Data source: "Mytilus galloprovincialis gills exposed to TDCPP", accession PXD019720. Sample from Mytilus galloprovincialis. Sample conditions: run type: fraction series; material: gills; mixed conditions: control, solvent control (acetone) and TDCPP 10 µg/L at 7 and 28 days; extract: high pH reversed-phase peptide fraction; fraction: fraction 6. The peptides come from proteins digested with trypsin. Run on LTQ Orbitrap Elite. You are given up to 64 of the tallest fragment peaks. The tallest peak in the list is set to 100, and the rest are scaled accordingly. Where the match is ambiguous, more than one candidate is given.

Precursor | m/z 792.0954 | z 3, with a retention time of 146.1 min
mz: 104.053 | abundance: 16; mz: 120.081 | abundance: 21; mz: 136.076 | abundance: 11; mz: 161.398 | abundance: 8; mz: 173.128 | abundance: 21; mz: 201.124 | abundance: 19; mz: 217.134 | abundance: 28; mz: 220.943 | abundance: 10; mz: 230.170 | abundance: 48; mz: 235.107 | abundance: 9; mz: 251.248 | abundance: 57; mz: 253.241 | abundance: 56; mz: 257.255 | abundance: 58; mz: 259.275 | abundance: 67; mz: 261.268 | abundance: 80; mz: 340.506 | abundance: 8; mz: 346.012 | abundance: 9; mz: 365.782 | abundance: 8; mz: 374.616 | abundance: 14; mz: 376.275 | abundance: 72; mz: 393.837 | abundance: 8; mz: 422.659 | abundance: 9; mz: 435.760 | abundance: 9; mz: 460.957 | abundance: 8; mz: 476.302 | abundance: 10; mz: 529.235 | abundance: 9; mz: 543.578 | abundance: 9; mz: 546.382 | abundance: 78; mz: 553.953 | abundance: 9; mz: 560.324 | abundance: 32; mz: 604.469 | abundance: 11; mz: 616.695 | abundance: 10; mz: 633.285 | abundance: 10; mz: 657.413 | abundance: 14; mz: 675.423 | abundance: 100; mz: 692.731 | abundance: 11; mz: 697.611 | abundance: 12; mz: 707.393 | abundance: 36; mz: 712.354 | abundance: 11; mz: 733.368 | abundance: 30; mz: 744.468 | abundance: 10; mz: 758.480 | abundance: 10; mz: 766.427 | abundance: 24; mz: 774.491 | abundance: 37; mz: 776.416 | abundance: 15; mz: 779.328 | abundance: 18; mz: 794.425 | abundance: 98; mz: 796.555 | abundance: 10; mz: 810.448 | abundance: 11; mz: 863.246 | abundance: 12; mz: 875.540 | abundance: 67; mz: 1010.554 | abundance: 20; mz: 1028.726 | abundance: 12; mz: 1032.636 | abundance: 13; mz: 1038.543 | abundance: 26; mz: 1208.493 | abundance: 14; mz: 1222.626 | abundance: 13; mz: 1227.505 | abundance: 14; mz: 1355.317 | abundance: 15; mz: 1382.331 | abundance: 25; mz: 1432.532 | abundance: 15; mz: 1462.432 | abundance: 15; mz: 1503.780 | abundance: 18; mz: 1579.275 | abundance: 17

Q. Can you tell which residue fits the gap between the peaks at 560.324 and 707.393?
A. Between the peaks lies a gap of 147.069, matching phenylalanine (F), for which the residue mass is 147.068.

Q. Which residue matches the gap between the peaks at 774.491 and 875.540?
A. Gap 101.049: threonine (T), residue mass 101.048.

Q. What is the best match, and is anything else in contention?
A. SK(tmt)DFSPFMSSGVTVEGIK(tmt) (prob. 99%)

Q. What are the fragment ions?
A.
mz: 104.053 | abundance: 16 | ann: M immonium; mz: 120.081 | abundance: 21 | ann: F immonium; mz: 136.076 | abundance: 11 | ann: ?; mz: 161.398 | abundance: 8 | ann: ?; mz: 173.128 | abundance: 21 | ann: ?; mz: 201.124 | abundance: 19 | ann: ?; mz: 217.134 | abundance: 28 | ann: ?; mz: 220.943 | abundance: 10 | ann: ?; mz: 230.170 | abundance: 48 | ann: whole tag; mz: 235.107 | abundance: 9 | ann: ?; mz: 251.248 | abundance: 57 | ann: ?; mz: 253.241 | abundance: 56 | ann: ?; mz: 257.255 | abundance: 58 | ann: ?; mz: 259.275 | abundance: 67 | ann: ?; mz: 261.268 | abundance: 80 | ann: ?; mz: 340.506 | abundance: 8 | ann: ?; mz: 346.012 | abundance: 9 | ann: ?; mz: 365.782 | abundance: 8 | ann: ?; mz: 374.616 | abundance: 14 | ann: ?; mz: 376.275 | abundance: 72 | ann: y1; mz: 393.837 | abundance: 8 | ann: ?; mz: 422.659 | abundance: 9 | ann: ?; mz: 435.760 | abundance: 9 | ann: ?; mz: 460.957 | abundance: 8 | ann: ?; mz: 476.302 | abundance: 10 | ann: ?; mz: 529.235 | abundance: 9 | ann: ?; mz: 543.578 | abundance: 9 | ann: ?; mz: 546.382 | abundance: 78 | ann: y3; mz: 553.953 | abundance: 9 | ann: ?; mz: 560.324 | abundance: 32 | ann: b3; mz: 604.469 | abundance: 11 | ann: ?; mz: 616.695 | abundance: 10 | ann: ?; mz: 633.285 | abundance: 10 | ann: ?; mz: 657.413 | abundance: 14 | ann: y4-H2O; mz: 675.423 | abundance: 100 | ann: y4; mz: 692.731 | abundance: 11 | ann: ?; mz: 697.611 | abundance: 12 | ann: ?; mz: 707.393 | abundance: 36 | ann: b4; mz: 712.354 | abundance: 11 | ann: ?; mz: 733.368 | abundance: 30 | ann: ?; mz: 744.468 | abundance: 10 | ann: ?; mz: 758.480 | abundance: 10 | ann: ?; mz: 766.427 | abundance: 24 | ann: a5; mz: 774.491 | abundance: 37 | ann: y5; mz: 776.416 | abundance: 15 | ann: b5-H2O; mz: 779.328 | abundance: 18 | ann: ?; mz: 794.425 | abundance: 98 | ann: b5; mz: 796.555 | abundance: 10 | ann: ?; mz: 810.448 | abundance: 11 | ann: ?; mz: 863.246 | abundance: 12 | ann: ?; mz: 875.540 | abundance: 67 | ann: y6; mz: 1010.554 | abundance: 20 | ann: a7; mz: 1028.726 | abundance: 12 | ann: ?; mz: 1032.636 | abundance: 13 | ann: ?; mz: 1038.543 | abundance: 26 | ann: b7; mz: 1208.493 | abundance: 14 | ann: ?; mz: 1222.626 | abundance: 13 | ann: ?; mz: 1227.505 | abundance: 14 | ann: ?; mz: 1355.317 | abundance: 15 | ann: ?; mz: 1382.331 | abundance: 25 | ann: ?; mz: 1432.532 | abundance: 15 | ann: ?; mz: 1462.432 | abundance: 15 | ann: ?; mz: 1503.780 | abundance: 18 | ann: ?; mz: 1579.275 | abundance: 17 | ann: ?

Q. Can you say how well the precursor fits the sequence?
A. The error is -0.5 ppm relative to the theoretical m/z of 792.0958.

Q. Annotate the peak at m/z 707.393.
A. The peak at m/z 707.393 is the ion b4, which here means the first 4 residues (SKDF), charge 1+.

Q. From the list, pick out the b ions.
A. b3, b4, b5 and b7.